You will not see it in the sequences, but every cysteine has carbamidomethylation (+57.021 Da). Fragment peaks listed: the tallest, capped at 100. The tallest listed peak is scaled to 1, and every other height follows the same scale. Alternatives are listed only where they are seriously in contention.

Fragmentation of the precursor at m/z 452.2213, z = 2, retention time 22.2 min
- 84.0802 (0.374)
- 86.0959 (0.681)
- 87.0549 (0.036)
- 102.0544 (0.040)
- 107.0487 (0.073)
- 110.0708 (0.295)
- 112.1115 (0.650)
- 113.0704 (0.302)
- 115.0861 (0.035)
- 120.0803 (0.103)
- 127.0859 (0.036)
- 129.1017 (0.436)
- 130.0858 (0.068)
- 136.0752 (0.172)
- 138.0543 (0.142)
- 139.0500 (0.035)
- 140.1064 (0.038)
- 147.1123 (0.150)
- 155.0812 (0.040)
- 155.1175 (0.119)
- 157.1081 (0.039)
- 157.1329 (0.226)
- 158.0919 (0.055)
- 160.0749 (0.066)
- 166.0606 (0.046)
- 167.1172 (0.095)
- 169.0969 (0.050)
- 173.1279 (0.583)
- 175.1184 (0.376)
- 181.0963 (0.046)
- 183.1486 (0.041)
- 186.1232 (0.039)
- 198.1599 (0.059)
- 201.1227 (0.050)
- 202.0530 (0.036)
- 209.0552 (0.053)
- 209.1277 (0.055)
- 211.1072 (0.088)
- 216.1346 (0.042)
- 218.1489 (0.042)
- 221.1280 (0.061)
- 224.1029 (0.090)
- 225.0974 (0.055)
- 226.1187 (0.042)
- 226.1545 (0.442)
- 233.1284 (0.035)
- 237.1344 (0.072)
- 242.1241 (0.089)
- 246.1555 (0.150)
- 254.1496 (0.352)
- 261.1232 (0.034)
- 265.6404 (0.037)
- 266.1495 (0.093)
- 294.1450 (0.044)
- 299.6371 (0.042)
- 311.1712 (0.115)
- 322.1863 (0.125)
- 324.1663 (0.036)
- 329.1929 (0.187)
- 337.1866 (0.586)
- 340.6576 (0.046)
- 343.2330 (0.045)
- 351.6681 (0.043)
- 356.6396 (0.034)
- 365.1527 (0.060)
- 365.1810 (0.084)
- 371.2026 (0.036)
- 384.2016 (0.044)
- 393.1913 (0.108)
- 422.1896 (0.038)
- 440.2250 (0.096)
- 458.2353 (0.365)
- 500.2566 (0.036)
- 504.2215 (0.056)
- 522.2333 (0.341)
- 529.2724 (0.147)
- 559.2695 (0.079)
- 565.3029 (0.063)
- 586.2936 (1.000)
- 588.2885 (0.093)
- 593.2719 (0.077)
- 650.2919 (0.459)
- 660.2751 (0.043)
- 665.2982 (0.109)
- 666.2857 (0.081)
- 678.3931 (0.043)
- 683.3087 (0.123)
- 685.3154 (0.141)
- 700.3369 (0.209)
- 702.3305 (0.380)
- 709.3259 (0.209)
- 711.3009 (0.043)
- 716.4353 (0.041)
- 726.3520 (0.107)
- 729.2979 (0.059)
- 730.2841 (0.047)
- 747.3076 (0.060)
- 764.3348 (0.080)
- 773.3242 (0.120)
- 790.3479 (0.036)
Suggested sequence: (+26)-LNGAEM(ox)AR
Estimated confidence: medium, 80%
Neutral mass: 902.428 Da
Fragment assignments:
86.0959,imm(L/I)
87.0549,imm(N)
102.0544,imm(E)
112.1115,a1
140.1064,b1
157.1081,y1-H2O
158.0919,y1-NH3
175.1184,y1
226.1545,a2
246.1555,y2
254.1496,b2
294.1450,b3-NH3
311.1712,b3
329.1929,y3-CH4SO
365.1810,b4-NH3
393.1913,y3
458.2353,y4-CH4SO
504.2215,y4-H2O
522.2333,y4
529.2724,y5-CH4SO
586.2936,y6-CH4SO
593.2719,y5
650.2919,y6
700.3369,y7-CH4SO
747.3076,y7-NH3
764.3348,y7

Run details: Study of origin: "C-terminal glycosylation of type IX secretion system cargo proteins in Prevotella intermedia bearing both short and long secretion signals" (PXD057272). The sample was taken from Prevotella intermedia ATCC 25611 = DSM 20706. Digestion: trypsin. Instrument: Orbitrap Fusion Lumos.